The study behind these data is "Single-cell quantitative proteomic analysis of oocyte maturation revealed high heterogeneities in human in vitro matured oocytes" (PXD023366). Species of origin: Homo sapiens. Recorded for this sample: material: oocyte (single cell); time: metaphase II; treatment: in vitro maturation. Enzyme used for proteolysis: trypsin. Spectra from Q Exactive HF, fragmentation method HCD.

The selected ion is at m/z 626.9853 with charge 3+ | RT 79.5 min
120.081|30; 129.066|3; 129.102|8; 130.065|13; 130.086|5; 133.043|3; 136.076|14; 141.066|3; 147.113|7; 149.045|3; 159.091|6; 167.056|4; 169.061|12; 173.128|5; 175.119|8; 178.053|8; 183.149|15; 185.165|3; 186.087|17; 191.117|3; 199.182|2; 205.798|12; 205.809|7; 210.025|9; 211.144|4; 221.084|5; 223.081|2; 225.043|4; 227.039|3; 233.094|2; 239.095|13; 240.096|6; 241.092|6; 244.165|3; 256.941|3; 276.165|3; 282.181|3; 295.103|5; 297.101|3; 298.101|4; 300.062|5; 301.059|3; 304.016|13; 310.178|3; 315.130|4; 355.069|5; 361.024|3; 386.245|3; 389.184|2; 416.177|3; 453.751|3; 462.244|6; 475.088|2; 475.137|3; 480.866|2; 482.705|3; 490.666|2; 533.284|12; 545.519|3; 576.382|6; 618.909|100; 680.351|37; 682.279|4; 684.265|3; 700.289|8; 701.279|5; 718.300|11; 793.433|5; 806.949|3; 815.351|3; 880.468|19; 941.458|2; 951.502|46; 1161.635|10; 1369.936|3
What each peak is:
175.119	y1 +R
276.165	y2 +T
462.244	y3 +W
533.284	y4 +A
680.351	y5 +F
793.433	y6 +I
880.468	y7 +S
951.502	y8 +A
1161.635	y10 +PI
186.087	b2 +GQ
315.130	b3 +E
416.177	b4 +T
718.300	b7 +STN
815.351	b8 +P
169.061	b2-NH3
298.101	b3-NH3
700.289	b7-H2O
701.279	b7-NH3
183.149	internal PI-CO
211.144	internal PI
282.181	internal PIA
120.081	imm. F
159.091	imm. W
Candidate: GQETSTNPIASIFAWTR [almost certain, 99%]
Mods: none
Calculated monoisotopic mass: 1877.9272 Da
Precursor mass error: +3.7 ppm
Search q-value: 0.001